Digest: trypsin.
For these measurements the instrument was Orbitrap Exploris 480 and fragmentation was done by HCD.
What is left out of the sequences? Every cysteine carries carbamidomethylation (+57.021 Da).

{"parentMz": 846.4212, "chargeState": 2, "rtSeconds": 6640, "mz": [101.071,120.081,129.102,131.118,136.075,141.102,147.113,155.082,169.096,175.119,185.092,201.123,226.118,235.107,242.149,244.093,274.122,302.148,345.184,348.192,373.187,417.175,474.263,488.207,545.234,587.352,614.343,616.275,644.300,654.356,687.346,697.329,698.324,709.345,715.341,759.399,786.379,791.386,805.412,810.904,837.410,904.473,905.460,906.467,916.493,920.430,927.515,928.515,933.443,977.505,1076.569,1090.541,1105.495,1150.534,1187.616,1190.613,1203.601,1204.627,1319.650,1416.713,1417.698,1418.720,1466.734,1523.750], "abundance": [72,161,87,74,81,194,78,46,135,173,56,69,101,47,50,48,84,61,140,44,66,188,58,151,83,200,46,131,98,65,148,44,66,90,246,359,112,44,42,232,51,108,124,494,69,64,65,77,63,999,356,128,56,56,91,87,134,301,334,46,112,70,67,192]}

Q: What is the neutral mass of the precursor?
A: A neutral mass of 1690.828 Da follows from (m/z − 1.00728) × 2.

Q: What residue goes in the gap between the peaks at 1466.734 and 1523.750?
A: The two peaks differ by 57.016; this matches glycine (G), residue mass 57.021.

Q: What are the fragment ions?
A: 977.51: y9 | 906.47: y8 | 759.40: y7 | 1076.57: y10 | 1319.65: y12 | 1204.63: y11 | 715.34: b7 | 810.90: y15^2 | 587.35: y5 | 141.10: a2 | 1523.75: y14 | 417.18: int PGFD | 175.12: y1 | 120.08: immonium F | 488.21: b5 | 687.35: a7 | 169.10: b2 | 616.28: b6 | 786.38: b8 | 226.12: b3 | 644.30: int PGFDQV | 1187.62: y11-17 | 545.23: int PGFDQ | 101.07: immonium Q | 1466.73: y13 | 373.19: b4 | 933.44: b9 | 302.15: int PGF | 474.26: y4 | 1105.50: b11 | 837.41: prec-18^2 | 244.09: int DQ | 155.08: int PG | 697.33: b7-18

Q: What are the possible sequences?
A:
1. APGFDQVAFGDIEAVR 0.99

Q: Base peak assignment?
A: m/z 977.505: y9, the last 9 residues (AFGDIEAVR), charge 1+.

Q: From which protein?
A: Acetylornithine aminotransferase (gabT2, Q1MLW0, Rhizobium johnstonii), residues 165 to 180 (shared; other genes: 1).

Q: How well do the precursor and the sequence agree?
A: Against the calculated m/z of 846.4230, the error is -2.1 ppm.